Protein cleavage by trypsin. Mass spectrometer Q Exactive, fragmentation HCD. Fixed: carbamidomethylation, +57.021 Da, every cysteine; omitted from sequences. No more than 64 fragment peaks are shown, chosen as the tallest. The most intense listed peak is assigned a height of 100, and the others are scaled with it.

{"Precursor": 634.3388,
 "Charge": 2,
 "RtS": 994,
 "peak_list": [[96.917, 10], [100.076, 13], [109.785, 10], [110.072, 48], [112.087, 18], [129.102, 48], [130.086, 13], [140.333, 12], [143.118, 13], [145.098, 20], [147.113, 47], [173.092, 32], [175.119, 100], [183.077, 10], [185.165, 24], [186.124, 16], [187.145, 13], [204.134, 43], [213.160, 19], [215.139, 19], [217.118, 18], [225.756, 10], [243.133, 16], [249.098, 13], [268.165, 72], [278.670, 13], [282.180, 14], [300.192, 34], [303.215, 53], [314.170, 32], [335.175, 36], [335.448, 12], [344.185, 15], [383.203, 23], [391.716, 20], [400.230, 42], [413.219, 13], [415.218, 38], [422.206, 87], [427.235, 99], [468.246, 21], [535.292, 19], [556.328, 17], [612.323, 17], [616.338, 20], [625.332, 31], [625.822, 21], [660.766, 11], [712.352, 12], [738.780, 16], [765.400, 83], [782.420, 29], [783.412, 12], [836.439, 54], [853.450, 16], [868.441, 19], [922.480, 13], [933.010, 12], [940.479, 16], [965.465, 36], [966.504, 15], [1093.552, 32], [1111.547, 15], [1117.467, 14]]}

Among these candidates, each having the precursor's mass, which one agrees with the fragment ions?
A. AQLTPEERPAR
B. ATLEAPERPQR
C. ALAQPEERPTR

B: ATLEAPERPQR.

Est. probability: 0.95
Ion assignments: 112.087 (immonium R-NH3) | 145.098 (a2) | 173.092 (b2) | 175.119 (y1) | 187.145 (internal TL-CO) | 215.139 (internal TL) | 243.133 (internal LE) | 268.165 (b3-H2O) | 314.170 (internal LEA) | 383.203 (y3-NH3) | 391.716 (y6^2+) | 400.230 (y3) | 415.218 (b4) | 427.235 (y7^2+) | 468.246 (b5-H2O) | 556.328 (y4) | 625.332 (parent-H2O^2+) | 625.822 (parent-NH3^2+) | 712.352 (b7) | 765.400 (y6-NH3) | 782.420 (y6) | 836.439 (y7-NH3) | 853.450 (y7) | 868.441 (b8) | 965.465 (y8-NH3) | 1093.552 (b10)